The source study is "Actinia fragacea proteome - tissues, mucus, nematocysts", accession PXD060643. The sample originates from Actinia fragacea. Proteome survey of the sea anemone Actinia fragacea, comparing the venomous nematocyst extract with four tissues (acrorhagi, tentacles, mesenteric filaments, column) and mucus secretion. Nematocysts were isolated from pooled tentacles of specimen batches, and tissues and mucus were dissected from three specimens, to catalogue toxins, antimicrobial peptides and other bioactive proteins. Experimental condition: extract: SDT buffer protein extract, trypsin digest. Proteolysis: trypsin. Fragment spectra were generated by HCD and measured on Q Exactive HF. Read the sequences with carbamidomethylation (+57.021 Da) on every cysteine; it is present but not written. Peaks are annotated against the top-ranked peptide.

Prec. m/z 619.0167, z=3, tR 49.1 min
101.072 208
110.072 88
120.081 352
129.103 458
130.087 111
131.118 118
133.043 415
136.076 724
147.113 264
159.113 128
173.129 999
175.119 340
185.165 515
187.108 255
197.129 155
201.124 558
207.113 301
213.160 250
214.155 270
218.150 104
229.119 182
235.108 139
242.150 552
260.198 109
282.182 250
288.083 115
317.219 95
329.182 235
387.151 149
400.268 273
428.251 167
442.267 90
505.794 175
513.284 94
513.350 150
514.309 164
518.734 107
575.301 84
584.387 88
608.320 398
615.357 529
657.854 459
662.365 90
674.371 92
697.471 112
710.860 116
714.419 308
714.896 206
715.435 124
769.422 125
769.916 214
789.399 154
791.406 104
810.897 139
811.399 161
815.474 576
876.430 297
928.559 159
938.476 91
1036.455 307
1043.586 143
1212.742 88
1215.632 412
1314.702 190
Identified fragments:
175.119	y1+
400.268	y3+
514.309	y4+
615.357	y5+
815.474	y7+
928.559	y8+
1043.586	y9+
1215.632	y11+
608.320	y11++
1314.702	y12+
657.854	y12++
187.108	b2+
428.251	b4+
769.422	y14-H2O++
769.916	y14-NH3++
282.182	b3-H2O+
159.113	a2+
288.083	internal GDD
329.182	internal SIQ
387.151	internal VGDD
442.267	internal SIQI
101.072	imm(Q)
Assignment: VSIQIVGDDLTVTNPKR
Assignment confidence: 99%
Mods: none
Formula: C80H139N23O27
Matched intensity: 36%
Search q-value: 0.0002
Source protein: Enolase (LOC116297526, A0A6P8I1G4)
Residues: 358-374
Measured neutral mass: 1854.028 Da
Residues whose order the peaks leave open: V1-S2, I3-Q4, G7-D8, T11-V12, P15-K16